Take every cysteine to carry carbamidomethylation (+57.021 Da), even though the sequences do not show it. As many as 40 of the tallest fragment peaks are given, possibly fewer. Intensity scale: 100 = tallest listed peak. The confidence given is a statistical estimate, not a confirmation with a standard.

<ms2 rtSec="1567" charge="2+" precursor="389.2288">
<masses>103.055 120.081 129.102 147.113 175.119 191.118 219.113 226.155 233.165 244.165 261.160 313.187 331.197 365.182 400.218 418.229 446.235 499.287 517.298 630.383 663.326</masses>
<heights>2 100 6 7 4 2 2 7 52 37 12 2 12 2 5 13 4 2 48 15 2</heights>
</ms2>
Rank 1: FLVSSPK (99%)
Elemental formula: C37H60N8O10; Monoisotopic mass: 776.4432 Da; Error: -0.2 ppm; Explained intensity: 95%; Cleavages seen: 6 of 6; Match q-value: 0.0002; Source protein: Ribosomal protein L32, putative (BN1205_108820, B6KLD4); Location: 76-82; Taxon: Toxoplasma gondii; Measured neutral mass: 776.443 Da; Order not fixed by the main ion series: none
Assignments: Imm-F = 120.081, y1-H2O = 129.102, y1 = 147.113, y2-H2O = 226.155, a2 = 233.165, y2 = 244.165, b2 = 261.160, y3-H2O = 313.187, y3 = 331.197, y4-H2O = 400.218, y4 = 418.229, y5-H2O = 499.287, y5 = 517.298, y6 = 630.383

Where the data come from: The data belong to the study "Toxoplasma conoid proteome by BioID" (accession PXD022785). Species sampled: Toxoplasma gondii RH. The study sought to identify conoid-associated proteins in Toxoplasma gondii tachyzoites by proximity biotinylation (BioID). Three apical bait proteins (SAS6L, RNG2, MORN3) were fused to the biotin ligase BirA*, and streptavidin-enriched proteins were compared with those from the untagged parental line by label-free spectral counting. Sample details: strain: RH Δku80 TATi; material: tachyzoites; treatment: biotin; dose: 150 µM; time: 24 h; medium: ED1 medium in human foreskin fibroblasts; extract: streptavidin pulldown. The enzyme used for digestion was trypsin. Instrument = Q Exactive.